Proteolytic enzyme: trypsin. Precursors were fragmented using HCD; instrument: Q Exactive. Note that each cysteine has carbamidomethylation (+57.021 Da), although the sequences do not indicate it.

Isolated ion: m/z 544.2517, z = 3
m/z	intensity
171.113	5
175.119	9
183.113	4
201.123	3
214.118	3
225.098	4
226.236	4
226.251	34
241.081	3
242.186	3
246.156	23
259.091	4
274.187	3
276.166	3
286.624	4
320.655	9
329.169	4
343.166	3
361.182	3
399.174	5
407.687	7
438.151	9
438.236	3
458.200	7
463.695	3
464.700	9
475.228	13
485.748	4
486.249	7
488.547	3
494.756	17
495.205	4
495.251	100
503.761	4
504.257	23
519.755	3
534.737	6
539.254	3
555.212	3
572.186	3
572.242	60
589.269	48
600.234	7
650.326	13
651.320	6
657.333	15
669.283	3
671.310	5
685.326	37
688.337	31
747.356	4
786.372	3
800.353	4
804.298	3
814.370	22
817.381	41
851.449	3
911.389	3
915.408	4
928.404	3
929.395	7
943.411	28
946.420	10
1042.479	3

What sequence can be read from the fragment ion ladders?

Given a precursor m/z of 544.2517 and a charge of 3+, the neutral mass equals 1629.733 Da.

Here is the y series, read from the C-terminus and starting from water plus a proton (19.018):
y1 175.119: +156.101 = R
y2 246.156: +71.037 = A
y3 361.182: +115.026 = D
y4 475.228: +114.046 = N
y5 589.269: +114.041 = N
y6 688.337: +99.068 = V
y7 817.381: +129.044 = E
y8 946.420: +129.039 = E
Taking the last y ion from MH+ leaves 684.32 = an open gap

b ions: N-terminus first, starting mass one proton (1.007):
b ion 458.200: +457.193 = an open gap
b ion 572.242: +114.042 = N
b ion 685.326: +113.084 = L/I
b ion 814.370: +129.044 = E
b ion 943.411: +129.041 = E
b ion 1042.479: +99.068 = V

Combined: [gap 457.193]NLEEVNNDAR. These steps give only the mass of each gap. L is written for L/I.

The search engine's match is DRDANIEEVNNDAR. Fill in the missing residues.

DRDA accounts for the 457.193 gap (calc. 457.192).
Calculated mass 1629.734 Da; observed 1629.733 Da.

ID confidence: 99%
Matched peaks: 175.119 is y1, 246.156 is y2, 361.182 is y3, 475.228 is y4, 589.269 is y5, 688.337 is y6, 817.381 is y7, 946.420 is y8, 458.200 is b4, 572.242 is b5, 286.624 is b5^2, 685.326 is b6, 343.166 is b6^2, 814.370 is b7, 407.687 is b7^2, 943.411 is b8, 1042.479 is b9, 671.310 is y6-17, 800.353 is y7-17, 928.404 is y8-18, 929.395 is y8-17, 555.212 is b5-17, 399.174 is b7-17^2, 463.695 is b8-17^2, 657.333 is a6, 786.372 is a7, 214.118 is internal VN, 241.081 is internal EE-18, 259.091 is internal EE